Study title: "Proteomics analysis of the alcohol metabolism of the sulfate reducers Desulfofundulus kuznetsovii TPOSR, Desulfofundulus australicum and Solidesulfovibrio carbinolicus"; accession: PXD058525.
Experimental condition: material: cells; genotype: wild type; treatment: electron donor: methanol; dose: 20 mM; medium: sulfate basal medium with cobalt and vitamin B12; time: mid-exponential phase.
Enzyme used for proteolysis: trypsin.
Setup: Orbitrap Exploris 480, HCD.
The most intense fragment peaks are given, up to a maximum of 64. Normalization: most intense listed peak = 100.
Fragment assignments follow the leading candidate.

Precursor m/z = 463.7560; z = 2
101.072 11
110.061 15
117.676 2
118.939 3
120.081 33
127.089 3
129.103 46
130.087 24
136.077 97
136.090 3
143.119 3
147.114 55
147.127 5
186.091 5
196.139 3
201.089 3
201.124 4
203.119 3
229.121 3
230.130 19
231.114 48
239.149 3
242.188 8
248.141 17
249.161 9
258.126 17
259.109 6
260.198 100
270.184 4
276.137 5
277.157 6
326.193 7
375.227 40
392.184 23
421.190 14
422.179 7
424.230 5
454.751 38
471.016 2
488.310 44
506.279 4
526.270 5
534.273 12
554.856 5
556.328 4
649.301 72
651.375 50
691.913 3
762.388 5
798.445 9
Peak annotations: 260.198 y2, 136.077 imm. Y, 649.301 b5-H2O, 147.114 y1, 651.375 y5, 129.103 y1-H2O, 488.310 y4, 375.227 y3, 454.751 parent-H2O 2+, 120.081 imm. F, 130.087 y1-NH3, 392.184 int. YLD, 258.126 b2-H2O, 248.141 a2, 421.190 b3-H2O, 534.273 b4-H2O, 101.072 a1, 249.161 int. YL-CO, 798.445 y6, 242.188 y2-H2O, 326.193 y5 2+, 259.109 b2-NH3, 277.157 int. YL, 762.388 b6-H2O, 276.137 b2, 201.124 int. LD-CO, 229.121 int. LD
Candidates, best first:
- QFYLDLK [firm, 99%]
Modified residues: none
Precursor error: +7.0 ppm
Bond coverage: 6 of 6
Source protein: ATPase (C3Y92_05965, A0A4P6HI36)
Residues the ladder does not order: none